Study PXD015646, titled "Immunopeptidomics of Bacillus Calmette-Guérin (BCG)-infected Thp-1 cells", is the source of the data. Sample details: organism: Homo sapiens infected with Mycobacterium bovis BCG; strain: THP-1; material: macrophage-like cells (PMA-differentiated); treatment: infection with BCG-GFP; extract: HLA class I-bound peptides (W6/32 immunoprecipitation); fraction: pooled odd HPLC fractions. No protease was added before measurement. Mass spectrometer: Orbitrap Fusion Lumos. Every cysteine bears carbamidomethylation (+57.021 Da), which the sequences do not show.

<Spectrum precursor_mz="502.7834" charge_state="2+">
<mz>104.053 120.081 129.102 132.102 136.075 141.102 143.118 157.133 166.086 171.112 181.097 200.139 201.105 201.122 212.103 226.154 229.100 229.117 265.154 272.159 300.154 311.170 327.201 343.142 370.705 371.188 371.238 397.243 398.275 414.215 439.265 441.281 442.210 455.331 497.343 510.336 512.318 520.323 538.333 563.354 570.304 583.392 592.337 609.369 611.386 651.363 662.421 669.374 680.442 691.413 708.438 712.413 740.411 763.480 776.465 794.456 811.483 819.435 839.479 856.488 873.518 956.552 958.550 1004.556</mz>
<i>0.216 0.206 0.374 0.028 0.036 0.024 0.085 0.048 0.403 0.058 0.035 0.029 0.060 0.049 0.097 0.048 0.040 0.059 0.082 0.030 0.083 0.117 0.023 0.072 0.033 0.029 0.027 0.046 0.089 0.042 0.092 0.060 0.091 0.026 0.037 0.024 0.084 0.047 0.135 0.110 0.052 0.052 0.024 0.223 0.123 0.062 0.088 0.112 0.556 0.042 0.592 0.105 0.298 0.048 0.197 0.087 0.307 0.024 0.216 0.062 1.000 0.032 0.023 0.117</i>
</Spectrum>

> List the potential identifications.
MPNVKVAVF
Confidence: 99%

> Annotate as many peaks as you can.
- 166.086: y1
- 265.154: y2
- 563.354: y5
- 662.421: y6
- 776.465: y7
- 873.518: y8
- 229.100: b2
- 343.142: b3
- 442.210: b4
- 570.304: b5
- 669.374: b6
- 740.411: b7
- 370.705: b7^2+
- 839.479: b8
- 856.488: y8-NH3
- 651.363: b6-H2O
- 201.105: a2
- 414.215: a4
- 712.413: a7
- 811.483: a8
- 1004.556: precursor
- 143.118: internal-VA-CO
- 171.112: internal-VA
- 212.103: internal-PN
- 311.170: internal-PNV
- 398.275: internal-VKVA
- 439.265: internal-PNVK
- 441.281: internal-NVKV
- 538.333: internal-PNVKV
- 609.369: internal-PNVKVA
- 104.053: imm M
- 120.081: imm F

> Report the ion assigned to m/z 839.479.
m/z 839.479 is assigned as b8, that is, the first 8 residues (MPNVKVAV), charge 1+.

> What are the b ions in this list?
b2, b3, b4, b5, b6, b7 and b8.

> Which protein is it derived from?
Spliceosome RNA helicase DDX39B (DDX39B, Q13838, Homo sapiens), residues 140 to 148.